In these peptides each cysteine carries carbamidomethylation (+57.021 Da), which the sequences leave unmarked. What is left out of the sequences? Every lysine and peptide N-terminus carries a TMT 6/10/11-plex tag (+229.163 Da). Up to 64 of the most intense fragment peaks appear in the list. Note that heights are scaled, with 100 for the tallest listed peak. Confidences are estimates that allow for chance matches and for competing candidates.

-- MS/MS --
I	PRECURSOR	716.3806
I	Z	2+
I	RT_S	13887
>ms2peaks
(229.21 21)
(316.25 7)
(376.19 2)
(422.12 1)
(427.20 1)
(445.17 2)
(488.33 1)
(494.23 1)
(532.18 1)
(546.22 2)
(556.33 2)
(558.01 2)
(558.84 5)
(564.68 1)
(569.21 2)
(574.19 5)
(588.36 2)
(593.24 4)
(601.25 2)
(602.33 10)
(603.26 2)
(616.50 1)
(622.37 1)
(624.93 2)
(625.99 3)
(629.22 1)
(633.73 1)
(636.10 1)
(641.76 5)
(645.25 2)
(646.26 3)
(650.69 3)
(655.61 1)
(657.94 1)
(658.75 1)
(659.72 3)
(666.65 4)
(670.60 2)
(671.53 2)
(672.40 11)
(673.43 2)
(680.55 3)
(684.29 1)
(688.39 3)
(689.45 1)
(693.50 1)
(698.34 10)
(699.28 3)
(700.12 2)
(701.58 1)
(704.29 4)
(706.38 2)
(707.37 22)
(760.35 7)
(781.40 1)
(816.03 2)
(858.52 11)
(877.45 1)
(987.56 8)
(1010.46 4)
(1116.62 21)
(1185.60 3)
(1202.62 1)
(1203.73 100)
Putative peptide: LETVWEESPL
Conf.: secure
Molecular formula: C63[13C]4H103N12[15N]O21
Mass error: -2.1 ppm
Share of listed intensity explained: 64%
Backbone bonds with an ion: 5 of 9
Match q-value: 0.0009
Protein: NAD(P)H dehydrogenase [quinone] 1 (Nqo1, P05982)
Measured neutral mass: 1430.747 Da
What each peak is: 229.21 y2; 316.25 y3; 556.33 y5-H2O; 574.19 y5; 672.40 b4; 673.43 b4 13C; 707.37 p-H2O²⁺; 760.35 y6; 858.52 b5; 987.56 b6; 1116.62 b7; 1185.60 b8-H2O; 1203.73 b8

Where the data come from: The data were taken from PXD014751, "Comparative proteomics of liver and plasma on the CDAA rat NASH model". Taxonomy: Rattus norvegicus. Experimental condition: strain: Han Wistar (RjHan:WI); time: 12 weeks on diet; diet: CDAA and CSAA animals mixed in one TMT plex. The proteins were cleaved with trypsin. Instrument: Orbitrap Fusion Lumos, CID. Fragment masses are of low resolution, good to about 0.5 m/z.